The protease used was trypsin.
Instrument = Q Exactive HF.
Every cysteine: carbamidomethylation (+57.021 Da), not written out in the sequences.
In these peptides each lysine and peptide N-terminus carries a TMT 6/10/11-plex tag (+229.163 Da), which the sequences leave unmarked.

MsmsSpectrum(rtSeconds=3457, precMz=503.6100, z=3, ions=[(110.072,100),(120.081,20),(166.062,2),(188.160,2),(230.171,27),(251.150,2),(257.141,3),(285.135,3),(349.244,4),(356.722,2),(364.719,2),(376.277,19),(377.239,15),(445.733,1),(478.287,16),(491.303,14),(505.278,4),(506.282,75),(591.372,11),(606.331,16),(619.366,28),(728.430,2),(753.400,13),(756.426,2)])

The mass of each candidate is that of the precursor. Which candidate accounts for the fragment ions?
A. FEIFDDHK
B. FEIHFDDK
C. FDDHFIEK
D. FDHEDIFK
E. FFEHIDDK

The answer is FEIHFDDK, option B.

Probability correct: 99%
Peak identities:
mz,ion
110.07,H immonium
506.28,b2
619.37,b3
230.17,intact tag
120.08,F immonium
376.28,y1
478.29,a2
606.33,y3
377.24,b1
491.30,y2
753.40,y4
591.37,a3
349.24,a1
257.14,internal HF-CO
285.14,internal HF
728.43,a4
756.43,b4
251.15,internal IH
445.73,y5²⁺